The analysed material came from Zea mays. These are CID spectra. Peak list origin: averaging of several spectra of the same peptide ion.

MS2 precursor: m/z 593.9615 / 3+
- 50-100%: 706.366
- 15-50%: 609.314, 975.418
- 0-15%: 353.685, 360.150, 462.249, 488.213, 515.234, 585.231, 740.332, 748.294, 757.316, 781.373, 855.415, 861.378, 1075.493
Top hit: AFNDHYLNVPFDLSK
Assignment confidence: 0.99
Elemental formula: C83H118N20O24
Theoretical neutral mass: 1778.8628 Da
From protein: Lon protease homolog 2, peroxisomal (LON1, P93647)
Position in protein: 504-518
Residues the ladder does not order: A1-F2, N3-H5, D12-K15
Ion assignments: {"y4": 462.249, "y5": 609.314, "y6": 706.366, "y6(2+)": 353.685, "y13(2+)": 781.373, "b5": 585.231, "b6": 748.294, "b7": 861.378, "b8": 975.418, "b8(2+)": 488.213, "PFD internal": 360.150}